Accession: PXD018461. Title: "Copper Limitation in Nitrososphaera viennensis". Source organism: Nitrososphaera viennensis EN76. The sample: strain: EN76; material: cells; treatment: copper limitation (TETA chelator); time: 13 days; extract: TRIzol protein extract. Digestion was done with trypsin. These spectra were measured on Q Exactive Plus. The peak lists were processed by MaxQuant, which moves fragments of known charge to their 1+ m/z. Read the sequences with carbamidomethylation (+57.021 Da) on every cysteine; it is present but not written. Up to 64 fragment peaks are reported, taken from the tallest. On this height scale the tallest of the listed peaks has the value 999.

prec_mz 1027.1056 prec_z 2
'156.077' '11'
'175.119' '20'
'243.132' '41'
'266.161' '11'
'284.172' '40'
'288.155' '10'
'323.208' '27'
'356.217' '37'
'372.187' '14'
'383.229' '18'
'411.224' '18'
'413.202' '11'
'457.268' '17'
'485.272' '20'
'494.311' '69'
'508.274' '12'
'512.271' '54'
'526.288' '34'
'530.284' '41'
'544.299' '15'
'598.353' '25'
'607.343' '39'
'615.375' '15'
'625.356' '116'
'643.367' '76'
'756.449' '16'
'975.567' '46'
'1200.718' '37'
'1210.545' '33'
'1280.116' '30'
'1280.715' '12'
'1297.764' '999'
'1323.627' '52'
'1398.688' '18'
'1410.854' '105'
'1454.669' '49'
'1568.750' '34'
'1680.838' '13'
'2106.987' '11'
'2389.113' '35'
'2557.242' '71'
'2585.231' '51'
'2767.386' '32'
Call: IELTSVIPPKPVQISLYR, 99%
Modified residues: none
Molecular formula: C96H161N23O26
Cleavages seen: 9 of 17
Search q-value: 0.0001
Protein match: Peptide chain release factor subunit 1 (prf, A0A060HNE3)
Location: 114-131
Measured neutral mass: 2052.197 Da
What each peak is: 175.12 y1 | 243.13 b2 | 288.16 int TSV | 323.21 int PPK | 356.22 b3 | 457.27 b4 | 526.29 b5-H2O | 544.30 b5 | 615.38 a6 | 625.36 b6-H2O | 643.37 b6 | 756.45 b7 | 975.57 y8 | 1200.72 y10 | 1297.76 y11 | 1410.85 y12